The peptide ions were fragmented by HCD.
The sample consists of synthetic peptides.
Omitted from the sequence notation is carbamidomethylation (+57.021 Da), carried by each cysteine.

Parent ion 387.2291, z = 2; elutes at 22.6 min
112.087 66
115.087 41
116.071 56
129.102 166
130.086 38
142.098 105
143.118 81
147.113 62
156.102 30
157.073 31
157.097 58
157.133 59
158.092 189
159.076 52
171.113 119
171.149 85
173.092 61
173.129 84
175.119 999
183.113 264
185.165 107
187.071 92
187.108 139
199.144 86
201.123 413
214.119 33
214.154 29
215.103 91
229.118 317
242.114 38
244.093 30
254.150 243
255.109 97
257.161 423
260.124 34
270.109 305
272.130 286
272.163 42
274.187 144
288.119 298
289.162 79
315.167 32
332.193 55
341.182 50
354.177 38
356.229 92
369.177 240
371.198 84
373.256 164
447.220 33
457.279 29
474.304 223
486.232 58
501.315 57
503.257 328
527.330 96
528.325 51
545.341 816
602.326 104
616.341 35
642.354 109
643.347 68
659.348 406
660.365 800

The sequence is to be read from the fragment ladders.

Precursor neutral mass is 772.444 Da (m/z 387.2291, charge state 2+).

Series: y; read from: C-terminus; start: water plus a proton (19.018):
y1 175.119: +156.101 = R
y2 274.187: +99.068 = V
y3 373.256: +99.069 = V
y4 474.304: +101.048 = T
y5 545.341: +71.037 = A
y6 660.365: +115.024 = D
Delta (MH+ - last y): 113.09 = L/I

The peptide in the match is IDATVVR, at 772.444 Da by calculation. The mass differences alone cannot distinguish L from I.

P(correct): 99%
Annotated peaks:
112.087	immonium R-NH3
158.092	y1-NH3
159.076	int. DA-CO
171.149	int. VV-CO
173.092	int. AT
175.119	y1
187.071	int. DA
199.144	int. VV
201.123	a2
229.118	b2
257.161	y2-NH3
270.109	int. DAT-H2O
272.163	a3
274.187	y2
288.119	int. DAT
356.229	y3-NH3
373.256	y3
457.279	y4-NH3
474.304	y4
527.330	y5-H2O
545.341	y5
642.354	y6-H2O
643.347	y6-NH3
660.365	y6